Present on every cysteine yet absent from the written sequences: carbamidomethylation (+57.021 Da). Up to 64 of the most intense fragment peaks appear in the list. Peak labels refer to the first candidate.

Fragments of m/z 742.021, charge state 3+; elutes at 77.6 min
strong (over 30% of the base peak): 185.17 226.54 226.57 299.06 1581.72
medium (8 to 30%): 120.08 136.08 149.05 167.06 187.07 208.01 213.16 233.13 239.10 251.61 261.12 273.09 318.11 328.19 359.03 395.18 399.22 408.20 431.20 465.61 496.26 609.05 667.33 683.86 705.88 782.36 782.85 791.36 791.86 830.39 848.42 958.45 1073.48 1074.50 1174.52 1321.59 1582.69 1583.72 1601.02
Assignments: 496.26 y4; 667.33 y6; 830.39 y7; 958.45 y8; 1073.48 y9; 1174.52 y10; 1321.59 y11; 1581.72 y13; 791.36 y13++; 213.16 b2; 328.19 b3; 185.17 a2; 187.07 internal DA; 233.13 internal PY-CO; 261.12 internal PY; 318.11 internal DAM; 431.20 internal LDAM; 120.08 imm(F); 136.08 imm(Y); 791.86 y13++ iso1
Rank 1: VLDAMLPYFTDQYGNPHSR
Confidence in the match: very high, 99%
Other contenders: none found
Share of listed intensity explained: 50%
Residues the ladder does not order: V1-L2, A4-L6, P7-Y8, G14-N15, P16-R19

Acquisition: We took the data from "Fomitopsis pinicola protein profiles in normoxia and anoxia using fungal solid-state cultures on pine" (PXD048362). The sample material stems from Fomitopsis pinicola. The digest was prepared with trypsin. The mass spectrometer was Orbitrap Exploris 480.